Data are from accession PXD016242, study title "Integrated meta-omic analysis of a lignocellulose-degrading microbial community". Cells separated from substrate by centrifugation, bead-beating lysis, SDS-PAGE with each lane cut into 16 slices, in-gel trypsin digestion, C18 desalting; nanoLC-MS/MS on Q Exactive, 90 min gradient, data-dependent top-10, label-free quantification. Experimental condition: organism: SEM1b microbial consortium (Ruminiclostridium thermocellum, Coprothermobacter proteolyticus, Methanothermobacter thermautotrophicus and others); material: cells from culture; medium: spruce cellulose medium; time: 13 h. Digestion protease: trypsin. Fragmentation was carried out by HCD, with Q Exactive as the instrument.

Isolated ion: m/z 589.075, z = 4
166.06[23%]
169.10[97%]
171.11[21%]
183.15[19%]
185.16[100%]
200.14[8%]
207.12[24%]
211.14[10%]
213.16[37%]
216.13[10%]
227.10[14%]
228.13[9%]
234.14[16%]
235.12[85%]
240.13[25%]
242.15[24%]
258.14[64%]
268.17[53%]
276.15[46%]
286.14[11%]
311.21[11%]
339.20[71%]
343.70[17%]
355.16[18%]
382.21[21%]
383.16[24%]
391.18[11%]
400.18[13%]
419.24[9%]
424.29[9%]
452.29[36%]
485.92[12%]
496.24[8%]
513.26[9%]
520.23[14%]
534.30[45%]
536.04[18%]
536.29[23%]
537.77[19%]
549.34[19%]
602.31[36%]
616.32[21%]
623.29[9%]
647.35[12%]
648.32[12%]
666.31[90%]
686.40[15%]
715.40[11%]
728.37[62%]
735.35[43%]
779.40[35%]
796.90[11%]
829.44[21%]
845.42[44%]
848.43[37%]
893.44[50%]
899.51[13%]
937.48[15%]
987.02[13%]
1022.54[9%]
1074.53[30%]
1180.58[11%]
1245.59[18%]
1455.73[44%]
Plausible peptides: {"IVPAVAIPHPLGNPELSKEDEK": "99%"}
PTMs: none | Cleavages seen: 15 of 21 | Protein match: Glycine reductase complex component B subunit gamma (Selenoprotein PB gamma) (COPRO5265_0224, B5Y746) | Location: 387-408
Ion assignments:
166.06[23%] = ?
169.10[97%] = ?
171.11[21%] = ?
183.15[19%] = ?
185.16[100%] = a2
200.14[8%] = ?
207.12[24%] = ?
211.14[10%] = ?
213.16[37%] = b2
216.13[10%] = ?
227.10[14%] = ?
228.13[9%] = ?
234.14[16%] = ?
235.12[85%] = ?
240.13[25%] = ?
242.15[24%] = AVA internal
258.14[64%] = y2-H2O
268.17[53%] = VPA internal
276.15[46%] = y2
286.14[11%] = ?
311.21[11%] = ?
339.20[71%] = PAVA internal
343.70[17%] = ?
355.16[18%] = ?
382.21[21%] = PLGN internal
383.16[24%] = ?
391.18[11%] = y3
400.18[13%] = ?
419.24[9%] = AIPH internal
424.29[9%] = ?
452.29[36%] = PAVAI internal
485.92[12%] = y13^3+
496.24[8%] = ?
513.26[9%] = ?
520.23[14%] = y4
534.30[45%] = ?
536.04[18%] = y20^4+
536.29[23%] = y20^4+ isotope
537.77[19%] = y9^2+
549.34[19%] = PAVAIP internal
602.31[36%] = ?
616.32[21%] = PHPLGN internal
623.29[9%] = y11^2+
647.35[12%] = ?
648.32[12%] = y5
666.31[90%] = ?
686.40[15%] = ?
715.40[11%] = ?
728.37[62%] = y13^2+
735.35[43%] = y6
779.40[35%] = ?
796.90[11%] = y14^2+
829.44[21%] = ?
845.42[44%] = y15^2+
848.43[37%] = y7
893.44[50%] = ?
899.51[13%] = ?
937.48[15%] = y17^2+
987.02[13%] = y18^2+
1022.54[9%] = y19^2+
1074.53[30%] = y9
1180.58[11%] = ?
1245.59[18%] = y11
1455.73[44%] = y13